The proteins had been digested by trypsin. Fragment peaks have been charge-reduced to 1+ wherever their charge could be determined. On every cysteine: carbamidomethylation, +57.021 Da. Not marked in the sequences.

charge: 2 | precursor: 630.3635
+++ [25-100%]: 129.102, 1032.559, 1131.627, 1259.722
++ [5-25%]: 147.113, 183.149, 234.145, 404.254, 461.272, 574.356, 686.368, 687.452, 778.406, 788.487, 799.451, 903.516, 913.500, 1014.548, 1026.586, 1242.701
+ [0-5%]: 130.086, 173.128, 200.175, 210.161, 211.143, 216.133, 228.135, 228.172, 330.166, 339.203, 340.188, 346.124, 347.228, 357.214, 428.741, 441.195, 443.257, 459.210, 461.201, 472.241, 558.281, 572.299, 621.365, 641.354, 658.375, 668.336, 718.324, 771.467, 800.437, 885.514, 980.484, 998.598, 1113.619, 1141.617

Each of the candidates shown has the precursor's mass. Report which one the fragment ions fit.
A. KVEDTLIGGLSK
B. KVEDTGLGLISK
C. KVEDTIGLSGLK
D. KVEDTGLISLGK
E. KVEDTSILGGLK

KVEDTLIGGLSK, option A. The counts of b and y ions that match are 19 for A, 14 for B, 14 for C, 12 for D and 10 for E.

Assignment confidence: confident
Interpreted peaks:
- precursor+, 1259.722
- y(10)+, 1032.559
- y(1)-H2O+, 129.102
- y(11)+, 1131.627
- y(5)+, 461.272
- y(8)+, 788.487
- y(9)+, 903.516
- y(2)+, 234.145
- y(6)+, 574.356
- b(9)+, 913.500
- y(10)-H2O+, 1014.548
- b(10)+, 1026.586
- y(1)+, 147.113
- y(4)+, 404.254
- b(7)+, 799.451
- b(6)+, 686.368
- precursor-H2O++, 621.365
- b(2)+, 228.172
- b(11)+, 1113.619
- b(4)+, 472.241
- y(2)-H2O+, 216.133
- b(3)+, 357.214
- y(1)-NH3+, 130.086
- y(3)+, 347.228
- b(2)-NH3+, 211.143
- a(6)+, 658.375
- EDT internal, 346.124
- y(8)-NH3+, 771.467
- y(5)-H2O+, 443.257
- EDTL internal, 459.210
- a(2)+, 200.175
- DTL internal, 330.166
- y(9)-H2O+, 885.514
- b(3)-H2O+, 339.203
- b(2)-H2O+, 210.161
- b(8)++, 428.741
- b(3)-NH3+, 340.188
- IGG internal, 228.135